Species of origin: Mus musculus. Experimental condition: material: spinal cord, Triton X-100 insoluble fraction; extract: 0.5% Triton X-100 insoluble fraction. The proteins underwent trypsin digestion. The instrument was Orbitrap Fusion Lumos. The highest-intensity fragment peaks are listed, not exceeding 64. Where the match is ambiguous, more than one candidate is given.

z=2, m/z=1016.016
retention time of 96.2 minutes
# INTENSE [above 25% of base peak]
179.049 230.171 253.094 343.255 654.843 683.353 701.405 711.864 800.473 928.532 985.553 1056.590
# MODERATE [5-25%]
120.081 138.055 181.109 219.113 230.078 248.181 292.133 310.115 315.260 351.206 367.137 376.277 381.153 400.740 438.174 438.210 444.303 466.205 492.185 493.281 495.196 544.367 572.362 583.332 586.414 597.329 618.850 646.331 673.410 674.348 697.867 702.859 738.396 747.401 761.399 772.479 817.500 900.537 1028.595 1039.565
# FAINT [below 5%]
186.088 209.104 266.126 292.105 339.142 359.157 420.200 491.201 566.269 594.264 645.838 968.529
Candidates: {"[TMT6plex]-ITQEVQGAHDGGVFALC[Carbamidomethyl]": 0.99}
PTMs: a TMT 6/10/11-plex tag on the N-terminus and carbamidomethylation on C17; Protein: Echinoderm microtubule-associated protein-like 2 (Eml2, Q7TNG5); Location: 285-301; Measured neutral mass: 2030.017 Da; Order not shown by the fragments: F14-A15
Peaks accounted for:
- 179.05: y1
- 292.13: y2
- 343.26: b1
- 444.30: b2
- 572.36: b3
- 701.41: b4
- 800.47: b5
- 928.53: b6
- 985.55: b7
- 1056.59: b8
- 597.33: b9(2+)
- 654.84: b10(2+)
- 683.35: b11(2+)
- 711.86: b12(2+)
- 761.40: b13(2+)
- 968.53: b7-17
- 1039.57: b8-17
- 645.84: b10-18(2+)
- 646.33: b10-17(2+)
- 674.35: b11-18(2+)
- 702.86: b12-18(2+)
- 315.26: a1
- 544.37: a3
- 673.41: a4
- 772.48: a5
- 900.54: a6
- 1028.60: a8
- 181.11: int AH-28
- 186.09: int QG
- 209.10: int AH
- 219.11: int FA
- 230.08: int DGG
- 253.09: int HD
- 266.13: int GAH
- 310.12: int HDG
- 359.16: int TQE
- 367.14: int HDGG
- 381.15: int GAHD
- 120.08: imm. F
- 230.17: tag ion